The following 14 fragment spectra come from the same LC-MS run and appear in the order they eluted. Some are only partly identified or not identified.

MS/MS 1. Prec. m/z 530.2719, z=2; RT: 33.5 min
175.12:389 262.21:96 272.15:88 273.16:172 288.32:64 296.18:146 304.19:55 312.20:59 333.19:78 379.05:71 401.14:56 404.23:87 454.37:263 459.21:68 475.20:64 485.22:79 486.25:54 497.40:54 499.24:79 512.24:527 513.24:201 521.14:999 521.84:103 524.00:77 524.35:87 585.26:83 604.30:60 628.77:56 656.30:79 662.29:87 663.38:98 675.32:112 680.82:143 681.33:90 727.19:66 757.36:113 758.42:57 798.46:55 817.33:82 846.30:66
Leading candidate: AALEAEAAASR
Estimated confidence: firm
Alternatives: none in contention
Chemical formula: C43H74N14O17; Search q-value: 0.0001; Species: Prymnesium parvum
Identified fragments:
175.12 389 y1
262.21 96 y2
272.15 88 unknown
273.16 172 unknown
288.32 64 unknown
296.18 146 unknown
304.19 55 unknown
312.20 59 unknown
333.19 78 y3
379.05 71 unknown
401.14 56 unknown
404.23 87 y4
454.37 263 unknown
459.21 68 y9++
475.20 64 y5
485.22 79 unknown
486.25 54 unknown
497.40 54 unknown
499.24 79 unknown
512.24 527 unknown
513.24 201 unknown
521.14 999 p-H2O++
521.84 103 unknown
524.00 77 unknown
524.35 87 unknown
585.26 83 b6
604.30 60 y6
628.77 56 unknown
656.30 79 b7
662.29 87 unknown
663.38 98 unknown
675.32 112 y7
680.82 143 unknown
681.33 90 unknown
727.19 66 unknown
757.36 113 unknown
758.42 57 unknown
798.46 55 b9
817.33 82 unknown
846.30 66 unknown

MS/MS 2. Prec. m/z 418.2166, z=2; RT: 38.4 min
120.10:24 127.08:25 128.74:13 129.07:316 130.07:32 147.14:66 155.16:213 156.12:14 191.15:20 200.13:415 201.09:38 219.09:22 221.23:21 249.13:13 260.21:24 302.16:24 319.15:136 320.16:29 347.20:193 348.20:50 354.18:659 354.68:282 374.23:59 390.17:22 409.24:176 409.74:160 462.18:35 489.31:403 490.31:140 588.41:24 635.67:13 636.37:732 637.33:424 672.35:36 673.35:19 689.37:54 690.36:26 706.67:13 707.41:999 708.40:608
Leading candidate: GAAFDNIK
Estimated confidence: firm
Alternatives: none in contention
Chemical formula: C37H58N10O12; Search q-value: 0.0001; Species: Prymnesium parvum
Identified fragments:
120.10 24 Imm-F
127.08 25 unknown
128.74 13 unknown
129.07 316 b2
130.07 32 unknown
147.14 66 y1
155.16 213 unknown
156.12 14 unknown
191.15 20 unknown
200.13 415 b3
201.09 38 unknown
219.09 22 unknown
221.23 21 unknown
249.13 13 unknown
260.21 24 y2
302.16 24 unknown
319.15 136 y5++ or a4
320.16 29 unknown
347.20 193 b4
348.20 50 unknown
354.18 659 y6++
354.68 282 unknown
374.23 59 y3
390.17 22 unknown
409.24 176 p-H2O++
409.74 160 unknown
462.18 35 b5
489.31 403 y4
490.31 140 y4 isotope
588.41 24 unknown
635.67 13 unknown
636.37 732 y5
637.33 424 unknown
672.35 36 b7-NH3
673.35 19 b7-NH3 isotope
689.37 54 unknown
690.36 26 unknown
706.67 13 unknown
707.41 999 y6
708.40 608 unknown

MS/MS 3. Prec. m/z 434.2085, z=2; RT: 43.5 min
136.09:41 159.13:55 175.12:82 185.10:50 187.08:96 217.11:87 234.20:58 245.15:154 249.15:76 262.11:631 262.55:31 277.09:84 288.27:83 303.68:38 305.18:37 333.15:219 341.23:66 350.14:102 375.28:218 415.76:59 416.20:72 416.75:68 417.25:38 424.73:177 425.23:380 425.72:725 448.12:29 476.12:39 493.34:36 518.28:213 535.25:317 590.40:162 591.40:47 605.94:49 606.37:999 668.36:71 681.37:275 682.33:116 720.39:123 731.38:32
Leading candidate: FNAC[+57.0215]SLR
Estimated confidence: firm
Alternatives: none in contention
Chemical formula: C36H58N12O11S; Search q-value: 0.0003; Species: Prymnesium parvum
Identified fragments:
136.09 41 unknown
159.13 55 unknown
175.12 82 y1
185.10 50 unknown
187.08 96 unknown
217.11 87 unknown
234.20 58 a2
245.15 154 b2-NH3
249.15 76 unknown
262.11 631 b2
262.55 31 unknown
277.09 84 unknown
288.27 83 y2
303.68 38 y5++
305.18 37 a3
333.15 219 b3
341.23 66 unknown
350.14 102 unknown
375.28 218 y3
415.76 59 unknown
416.20 72 unknown
416.75 68 unknown
417.25 38 unknown
424.73 177 unknown
425.23 380 p-H2O++
425.72 725 unknown
448.12 29 unknown
476.12 39 b4-NH3
493.34 36 b4
518.28 213 y4-NH3
535.25 317 y4
590.40 162 unknown
591.40 47 unknown
605.94 49 unknown
606.37 999 y5
668.36 71 unknown
681.37 275 unknown
682.33 116 unknown
720.39 123 y6
731.38 32 unknown

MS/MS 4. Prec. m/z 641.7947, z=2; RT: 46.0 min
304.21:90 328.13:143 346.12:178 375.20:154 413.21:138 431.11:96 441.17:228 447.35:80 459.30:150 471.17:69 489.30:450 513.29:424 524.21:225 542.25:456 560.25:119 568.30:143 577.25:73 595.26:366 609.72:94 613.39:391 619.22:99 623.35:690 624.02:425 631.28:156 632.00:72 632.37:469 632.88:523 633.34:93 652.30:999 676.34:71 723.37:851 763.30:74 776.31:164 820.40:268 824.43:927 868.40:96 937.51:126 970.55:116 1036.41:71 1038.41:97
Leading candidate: ESELTAYNAER
Estimated confidence: firm
Alternatives: none in contention
Chemical formula: C53H83N15O22; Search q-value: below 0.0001; Species: Prymnesium parvum
Identified fragments:
304.21 90 y2
328.13 143 b3-H2O
346.12 178 b3
375.20 154 y3
413.21 138 unknown
431.11 96 unknown
441.17 228 b4-H2O
447.35 80 unknown
459.30 150 b4
471.17 69 y4-H2O
489.30 450 y4
513.29 424 unknown
524.21 225 unknown
542.25 456 b5-H2O
560.25 119 b5
568.30 143 y10-H2O++
577.25 73 y10++
595.26 366 unknown
609.72 94 unknown
613.39 391 b6-H2O
619.22 99 unknown
623.35 690 unknown
624.02 425 unknown
631.28 156 b6
632.00 72 unknown
632.37 469 unknown
632.88 523 p-H2O++
633.34 93 unknown
652.30 999 y5
676.34 71 unknown
723.37 851 y6
763.30 74 unknown
776.31 164 b7-H2O
820.40 268 unknown
824.43 927 y7
868.40 96 unknown
937.51 126 y8
970.55 116 unknown
1036.41 71 unknown
1038.41 97 unknown

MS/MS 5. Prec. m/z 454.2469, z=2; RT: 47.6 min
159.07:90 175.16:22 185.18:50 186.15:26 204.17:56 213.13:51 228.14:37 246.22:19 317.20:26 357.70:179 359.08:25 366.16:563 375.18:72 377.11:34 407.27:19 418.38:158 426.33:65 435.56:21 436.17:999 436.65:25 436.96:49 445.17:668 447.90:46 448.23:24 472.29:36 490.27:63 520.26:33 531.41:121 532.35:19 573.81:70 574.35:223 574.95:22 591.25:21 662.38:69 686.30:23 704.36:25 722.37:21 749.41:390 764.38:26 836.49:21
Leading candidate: ASSMITIGK
Estimated confidence: firm
Alternatives: none in contention
Chemical formula: C38H70N10O13S; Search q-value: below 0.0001; Species: Prymnesium parvum
Identified fragments:
159.07 90 b2
175.16 22 unknown
185.18 50 unknown
186.15 26 unknown
204.17 56 y2
213.13 51 unknown
228.14 37 b3-H2O
246.22 19 b3
317.20 26 y3
357.70 179 unknown
359.08 25 b4-H2O
366.16 563 unknown
375.18 72 y7++
377.11 34 b4
407.27 19 unknown
418.38 158 y4
426.33 65 unknown
435.56 21 unknown
436.17 999 unknown
436.65 25 unknown
436.96 49 unknown
445.17 668 p-H2O++
447.90 46 unknown
448.23 24 unknown
472.29 36 b5-H2O
490.27 63 b5
520.26 33 unknown
531.41 121 y5
532.35 19 y5 isotope
573.81 70 unknown
574.35 223 unknown
574.95 22 unknown
591.25 21 b6
662.38 69 y6
686.30 23 b7-H2O
704.36 25 b7
722.37 21 unknown
749.41 390 y7
764.38 26 unknown
836.49 21 y8

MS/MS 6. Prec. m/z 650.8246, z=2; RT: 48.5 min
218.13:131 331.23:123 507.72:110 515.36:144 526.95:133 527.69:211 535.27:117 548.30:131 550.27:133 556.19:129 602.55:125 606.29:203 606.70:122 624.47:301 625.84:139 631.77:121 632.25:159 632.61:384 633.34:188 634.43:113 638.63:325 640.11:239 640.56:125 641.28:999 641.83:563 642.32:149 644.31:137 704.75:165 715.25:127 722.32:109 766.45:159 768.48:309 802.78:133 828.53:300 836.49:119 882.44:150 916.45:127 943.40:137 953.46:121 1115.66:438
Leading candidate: NAGDDANQLALAK
Estimated confidence: firm
Alternatives: none in contention
Chemical formula: C53H89N17O21; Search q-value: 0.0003; Species: Prymnesium parvum
Identified fragments:
218.13 131 y2
331.23 123 y3
507.72 110 unknown
515.36 144 y5
526.95 133 unknown
527.69 211 unknown
535.27 117 unknown
548.30 131 unknown
550.27 133 unknown
556.19 129 unknown
602.55 125 unknown
606.29 203 unknown
606.70 122 unknown
624.47 301 unknown
625.84 139 unknown
631.77 121 unknown
632.25 159 unknown
632.61 384 unknown
633.34 188 unknown
634.43 113 unknown
638.63 325 unknown
640.11 239 b7-H2O
640.56 125 unknown
641.28 999 unknown
641.83 563 p-H2O++
642.32 149 unknown
644.31 137 unknown
704.75 165 unknown
715.25 127 unknown
722.32 109 unknown
766.45 159 unknown
768.48 309 unknown
802.78 133 unknown
828.53 300 y8
836.49 119 unknown
882.44 150 b9-NH3
916.45 127 unknown
943.40 137 y9
953.46 121 b10-NH3
1115.66 438 y11

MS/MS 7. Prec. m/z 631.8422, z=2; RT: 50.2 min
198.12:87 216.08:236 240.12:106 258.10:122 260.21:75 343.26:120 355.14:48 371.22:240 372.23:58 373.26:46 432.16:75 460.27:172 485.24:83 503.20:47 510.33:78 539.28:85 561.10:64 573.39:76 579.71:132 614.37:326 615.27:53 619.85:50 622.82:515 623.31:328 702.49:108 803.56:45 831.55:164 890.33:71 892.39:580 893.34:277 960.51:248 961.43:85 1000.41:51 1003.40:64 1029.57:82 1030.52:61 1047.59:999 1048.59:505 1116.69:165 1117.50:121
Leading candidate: SKSEEEISLLK
Estimated confidence: firm
Alternatives: none in contention
Chemical formula: C54H95N13O21; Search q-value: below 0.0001; Species: Prymnesium parvum
Identified fragments:
198.12 87 b2-H2O
216.08 236 b2
240.12 106 unknown
258.10 122 unknown
260.21 75 y2
343.26 120 unknown
355.14 48 unknown
371.22 240 unknown
372.23 58 unknown
373.26 46 unknown
432.16 75 b4
460.27 172 y4
485.24 83 unknown
503.20 47 unknown
510.33 78 unknown
539.28 85 unknown
561.10 64 unknown
573.39 76 y5
579.71 132 unknown
614.37 326 unknown
615.27 53 unknown
619.85 50 unknown
622.82 515 p-H2O++
623.31 328 unknown
702.49 108 y6
803.56 45 b7
831.55 164 y7
890.33 71 b8
892.39 580 unknown
893.34 277 unknown
960.51 248 y8
961.43 85 y8 isotope
1000.41 51 unknown
1003.40 64 b9
1029.57 82 y9-H2O
1030.52 61 unknown
1047.59 999 y9
1048.59 505 y9 isotope
1116.69 165 b10
1117.50 121 b10 isotope

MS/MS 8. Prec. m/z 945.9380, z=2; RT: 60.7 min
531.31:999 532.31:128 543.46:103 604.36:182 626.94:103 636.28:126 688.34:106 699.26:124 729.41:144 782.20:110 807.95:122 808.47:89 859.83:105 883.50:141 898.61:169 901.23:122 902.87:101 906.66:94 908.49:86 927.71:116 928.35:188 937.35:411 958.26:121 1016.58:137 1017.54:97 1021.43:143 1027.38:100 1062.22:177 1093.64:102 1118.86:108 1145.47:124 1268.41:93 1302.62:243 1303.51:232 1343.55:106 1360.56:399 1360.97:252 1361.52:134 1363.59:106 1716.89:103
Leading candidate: SM[+15.9949]QQQQQDASVIPAGMR
Estimated confidence: good
Alternatives: none in contention
Chemical formula: C75H127N25O28S2; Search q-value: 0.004; Species: Prymnesium parvum
Identified fragments:
531.31 999 y5
532.31 128 y5 isotope
543.46 103 unknown
604.36 182 unknown
626.94 103 unknown
636.28 126 unknown
688.34 106 unknown
699.26 124 unknown
729.41 144 b6-H2O
782.20 110 unknown
807.95 122 unknown
808.47 89 unknown
859.83 105 unknown
883.50 141 y9-H2O
898.61 169 unknown
901.23 122 unknown
902.87 101 unknown
906.66 94 unknown
908.49 86 unknown
927.71 116 unknown
928.35 188 unknown
937.35 411 p-H2O++
958.26 121 unknown
1016.58 137 y10
1017.54 97 y10 isotope
1021.43 143 unknown
1027.38 100 unknown
1062.22 177 unknown
1093.64 102 unknown
1118.86 108 unknown
1145.47 124 unknown
1268.41 93 unknown
1302.62 243 unknown
1303.51 232 unknown
1343.55 106 b12-NH3
1360.56 399 b12
1360.97 252 unknown
1361.52 134 unknown
1363.59 106 unknown
1716.89 103 b16

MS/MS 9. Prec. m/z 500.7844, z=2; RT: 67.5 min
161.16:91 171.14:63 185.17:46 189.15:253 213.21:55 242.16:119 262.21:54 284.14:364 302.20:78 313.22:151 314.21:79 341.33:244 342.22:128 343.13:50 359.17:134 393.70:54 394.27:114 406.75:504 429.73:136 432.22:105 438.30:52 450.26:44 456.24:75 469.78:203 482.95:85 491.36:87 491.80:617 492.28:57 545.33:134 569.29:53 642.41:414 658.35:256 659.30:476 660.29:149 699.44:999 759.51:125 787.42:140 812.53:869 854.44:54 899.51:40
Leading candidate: TSLGPIGLDK
Estimated confidence: firm
Alternatives: none in contention
Chemical formula: C44H77N11O15; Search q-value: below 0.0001; Species: Prymnesium parvum
Identified fragments:
161.16 91 a2
171.14 63 b2-H2O
185.17 46 unknown
189.15 253 b2
213.21 55 unknown
242.16 119 unknown
262.21 54 y2
284.14 364 b3-H2O
302.20 78 b3
313.22 151 unknown
314.21 79 unknown
341.33 244 y7-H2O++ or b4-H2O
342.22 128 unknown
343.13 50 unknown
359.17 134 b4
393.70 54 unknown
394.27 114 unknown
406.75 504 y8++
429.73 136 unknown
432.22 105 y4
438.30 52 b5-H2O
450.26 44 y9++
456.24 75 b5
469.78 203 unknown
482.95 85 unknown
491.36 87 unknown
491.80 617 p-H2O++
492.28 57 unknown
545.33 134 y5
569.29 53 b6
642.41 414 y6
658.35 256 unknown
659.30 476 unknown
660.29 149 unknown
699.44 999 y7
759.51 125 unknown
787.42 140 unknown
812.53 869 y8
854.44 54 b9
899.51 40 y9

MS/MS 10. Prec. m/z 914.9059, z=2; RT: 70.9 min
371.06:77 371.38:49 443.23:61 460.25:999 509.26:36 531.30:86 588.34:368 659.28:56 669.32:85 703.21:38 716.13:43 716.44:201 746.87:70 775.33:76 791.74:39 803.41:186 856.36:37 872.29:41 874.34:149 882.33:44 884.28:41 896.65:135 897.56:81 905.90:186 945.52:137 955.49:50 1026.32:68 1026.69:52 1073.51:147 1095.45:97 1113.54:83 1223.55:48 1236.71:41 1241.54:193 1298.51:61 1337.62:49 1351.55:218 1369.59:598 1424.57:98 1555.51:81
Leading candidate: C[+57.0215]IMSTYQAASGAGAPGMR
Estimated confidence: firm
Alternatives: none in contention
Chemical formula: C74H121N23O25S3; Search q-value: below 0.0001; Species: Prymnesium parvum
Identified fragments:
371.06 77 unknown
371.38 49 unknown
443.23 61 y4-NH3
460.25 999 y4
509.26 36 unknown
531.30 86 y5
588.34 368 y6
659.28 56 y7
669.32 85 y14++
703.21 38 unknown
716.13 43 unknown
716.44 201 y8
746.87 70 unknown
775.33 76 unknown
791.74 39 unknown
803.41 186 y9
856.36 37 unknown
872.29 41 unknown
874.34 149 y10
882.33 44 unknown
884.28 41 b7
896.65 135 unknown
897.56 81 unknown
905.90 186 p-H2O++
945.52 137 y11
955.49 50 b8
1026.32 68 b9
1026.69 52 unknown
1073.51 147 y12
1095.45 97 b10-H2O
1113.54 83 b10
1223.55 48 b12-H2O
1236.71 41 y13
1241.54 193 b12
1298.51 61 b13
1337.62 49 y14
1351.55 218 b14-H2O
1369.59 598 b14
1424.57 98 y15
1555.51 81 y16

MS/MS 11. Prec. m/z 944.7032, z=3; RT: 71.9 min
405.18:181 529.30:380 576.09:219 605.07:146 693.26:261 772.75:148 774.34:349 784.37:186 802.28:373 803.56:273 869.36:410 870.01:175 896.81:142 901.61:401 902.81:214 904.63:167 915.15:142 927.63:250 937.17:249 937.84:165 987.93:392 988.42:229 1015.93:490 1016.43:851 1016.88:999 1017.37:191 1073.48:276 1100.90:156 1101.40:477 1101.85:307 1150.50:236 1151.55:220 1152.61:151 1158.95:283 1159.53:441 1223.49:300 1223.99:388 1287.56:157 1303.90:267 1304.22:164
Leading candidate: AGVC[+57.0215]EDGLGTASGIC[+57.0215]AYGSDC[+57.0215]SDC[+57.0215]GHR
Estimated confidence: good
Alternatives: none in contention
Chemical formula: C109H170N36O45S4; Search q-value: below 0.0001; Species: Prymnesium parvum
Identified fragments:
405.18 181 unknown
529.30 380 y4
576.09 219 y10++
605.07 146 unknown
693.26 261 unknown
772.75 148 y13++ or y22+++
774.34 349 unknown
784.37 186 b8-H2O
802.28 373 b8
803.56 273 unknown
869.36 410 y24+++
870.01 175 unknown
896.81 142 unknown
901.61 401 y16++
902.81 214 unknown
904.63 167 unknown
915.15 142 unknown
927.63 250 unknown
937.17 249 y17++
937.84 165 unknown
987.93 392 unknown
988.42 229 y8-H2O
1015.93 490 y19++
1016.43 851 unknown
1016.88 999 unknown
1017.37 191 unknown
1073.48 276 unknown
1100.90 156 unknown
1101.40 477 y21++
1101.85 307 unknown
1150.50 236 y10
1151.55 220 unknown
1152.61 151 unknown
1158.95 283 y22++
1159.53 441 unknown
1223.49 300 unknown
1223.99 388 unknown
1287.56 157 unknown
1303.90 267 unknown
1304.22 164 unknown

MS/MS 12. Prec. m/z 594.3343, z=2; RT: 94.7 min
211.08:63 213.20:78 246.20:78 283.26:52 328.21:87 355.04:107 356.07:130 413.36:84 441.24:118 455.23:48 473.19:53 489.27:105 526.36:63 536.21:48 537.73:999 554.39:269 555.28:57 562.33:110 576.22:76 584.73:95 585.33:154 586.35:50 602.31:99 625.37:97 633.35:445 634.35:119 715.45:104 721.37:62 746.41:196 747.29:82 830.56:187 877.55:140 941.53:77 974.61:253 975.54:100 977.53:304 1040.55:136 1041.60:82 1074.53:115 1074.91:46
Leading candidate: IPFDIINVEK
Estimated confidence: firm
Alternatives: none in contention
Chemical formula: C56H90N12O16; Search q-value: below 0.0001; Species: Prymnesium parvum
Identified fragments:
211.08 63 b2
213.20 78 unknown
246.20 78 unknown
283.26 52 unknown
328.21 87 unknown
355.04 107 unknown
356.07 130 unknown
413.36 84 unknown
441.24 118 unknown
455.23 48 b4-H2O
473.19 53 b4
489.27 105 y4
526.36 63 unknown
536.21 48 unknown
537.73 999 y9++
554.39 269 unknown
555.28 57 unknown
562.33 110 unknown
576.22 76 unknown
584.73 95 unknown
585.33 154 unknown
586.35 50 b5
602.31 99 y5
625.37 97 unknown
633.35 445 unknown
634.35 119 unknown
715.45 104 y6
721.37 62 unknown
746.41 196 unknown
747.29 82 unknown
830.56 187 y7
877.55 140 unknown
941.53 77 unknown
974.61 253 unknown
975.54 100 unknown
977.53 304 y8
1040.55 136 unknown
1041.60 82 b9
1074.53 115 y9
1074.91 46 unknown

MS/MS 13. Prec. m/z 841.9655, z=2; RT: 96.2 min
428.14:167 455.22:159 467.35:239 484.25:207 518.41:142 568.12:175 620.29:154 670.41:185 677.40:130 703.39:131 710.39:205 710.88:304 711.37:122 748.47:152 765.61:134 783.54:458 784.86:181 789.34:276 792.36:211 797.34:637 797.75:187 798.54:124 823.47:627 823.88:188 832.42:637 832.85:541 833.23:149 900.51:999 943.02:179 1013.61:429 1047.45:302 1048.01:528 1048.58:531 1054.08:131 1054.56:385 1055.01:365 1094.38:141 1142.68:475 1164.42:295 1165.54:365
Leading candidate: AVAVSIELPIDAASAGAK
Estimated confidence: tentative
Alternatives: none in contention
Identified fragments:
428.14 167 b5
455.22 159 unknown
467.35 239 unknown
484.25 207 unknown
518.41 142 unknown
568.12 175 unknown
620.29 154 unknown
670.41 185 b7
677.40 130 unknown
703.39 131 unknown
710.39 205 unknown
710.88 304 unknown
711.37 122 unknown
748.47 152 unknown
765.61 134 b8-H2O
783.54 458 b8
784.86 181 unknown
789.34 276 unknown
792.36 211 unknown
797.34 637 unknown
797.75 187 unknown
798.54 124 unknown
823.47 627 unknown
823.88 188 unknown
832.42 637 unknown
832.85 541 p-H2O++
833.23 149 unknown
900.51 999 y10
943.02 179 unknown
1013.61 429 y11
1047.45 302 unknown
1048.01 528 unknown
1048.58 531 unknown
1054.08 131 unknown
1054.56 385 unknown
1055.01 365 unknown
1094.38 141 unknown
1142.68 475 y12
1164.42 295 unknown
1165.54 365 unknown

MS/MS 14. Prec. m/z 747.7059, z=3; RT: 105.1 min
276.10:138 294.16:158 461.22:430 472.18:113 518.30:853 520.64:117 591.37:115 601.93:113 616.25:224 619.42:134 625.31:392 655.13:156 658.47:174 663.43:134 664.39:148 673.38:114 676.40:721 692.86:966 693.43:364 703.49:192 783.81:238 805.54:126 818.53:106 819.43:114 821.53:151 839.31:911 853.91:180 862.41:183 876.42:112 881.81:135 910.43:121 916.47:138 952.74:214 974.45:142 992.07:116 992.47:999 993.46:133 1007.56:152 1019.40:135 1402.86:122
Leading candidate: FLMQAAC[+57.0215]GIPLTVYGTGGQTR
Estimated confidence: good
Alternatives: none in contention
Chemical formula: C98H157N27O29S2; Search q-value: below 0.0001; Species: Prymnesium parvum
Identified fragments:
276.10 138 y2
294.16 158 unknown
461.22 430 y4
472.18 113 unknown
518.30 853 y5
520.64 117 y10++
591.37 115 b5
601.93 113 b11++
616.25 224 unknown
619.42 134 y6
625.31 392 y12++
655.13 156 unknown
658.47 174 unknown
663.43 134 unknown
664.39 148 unknown
673.38 114 unknown
676.40 721 y7
692.86 966 b13-H2O++
693.43 364 unknown
703.49 192 unknown
783.81 238 b14++
805.54 126 unknown
818.53 106 unknown
819.43 114 unknown
821.53 151 unknown
839.31 911 y8
853.91 180 unknown
862.41 183 b16++ or b8-NH3
876.42 112 unknown
881.81 135 unknown
910.43 121 b18-H2O++
916.47 138 y18-H2O++
952.74 214 unknown
974.45 142 b9-H2O or b19-H2O++
992.07 116 unknown
992.47 999 b9
993.46 133 b9 isotope
1007.56 152 unknown
1019.40 135 unknown
1402.86 122 b13 or y14-NH3

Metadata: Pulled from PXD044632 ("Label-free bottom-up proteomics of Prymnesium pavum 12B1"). The biological material was derived from Prymnesium parvum. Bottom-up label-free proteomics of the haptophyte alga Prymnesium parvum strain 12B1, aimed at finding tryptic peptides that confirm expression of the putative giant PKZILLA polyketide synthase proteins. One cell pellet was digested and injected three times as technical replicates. Conditions of this sample: strain: 12B1; material: lyophilized cell pellet; extract: tryptic peptides (urea/SDS lysate). Protein digestion was performed with trypsin. Fragment spectra were generated by CID and measured on Orbitrap Fusion. Fragments were measured at unit resolution, so match them within 0.5 m/z.